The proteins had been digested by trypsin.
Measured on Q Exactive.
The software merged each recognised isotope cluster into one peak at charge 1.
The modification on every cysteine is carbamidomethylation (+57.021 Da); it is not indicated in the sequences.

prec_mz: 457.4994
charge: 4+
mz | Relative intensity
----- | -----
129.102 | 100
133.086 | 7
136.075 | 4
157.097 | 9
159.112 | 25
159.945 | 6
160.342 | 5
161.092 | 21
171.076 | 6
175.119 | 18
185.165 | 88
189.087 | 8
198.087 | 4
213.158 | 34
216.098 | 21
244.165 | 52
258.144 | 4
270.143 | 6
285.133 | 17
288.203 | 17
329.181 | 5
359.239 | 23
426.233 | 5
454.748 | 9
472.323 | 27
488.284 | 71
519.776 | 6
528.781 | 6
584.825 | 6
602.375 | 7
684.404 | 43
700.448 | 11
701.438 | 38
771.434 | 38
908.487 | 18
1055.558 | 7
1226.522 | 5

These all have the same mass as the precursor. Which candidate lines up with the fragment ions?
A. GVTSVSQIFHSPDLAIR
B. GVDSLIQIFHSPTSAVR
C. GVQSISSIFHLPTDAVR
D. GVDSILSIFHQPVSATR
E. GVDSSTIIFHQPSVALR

GVTSVSQIFHSPDLAIR, choice A. b and y ions with a match: 13 for A, 2 for B, 8 for C, 2 for D and 4 for E.

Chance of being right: 0.99
Assigned peaks:
ion	m/z
a2+	129.102
b2+	157.097
int. TS-CO	161.092
int. TS-H2O	171.076
y1+	175.119
int. TS	189.087
int. SQ-H2O	198.087
int. SQ	216.098
b3+	258.144
int. FH	285.133
y2+	288.203
int. SQI	329.181
y3+	359.239
b5-H2O+	426.233
y8++	454.748
y4+	472.323
b10-H2O++	519.776
b10++	528.781
y10++	584.825
y6+	684.404
y7+	771.434
y8+	908.487
y9+	1055.558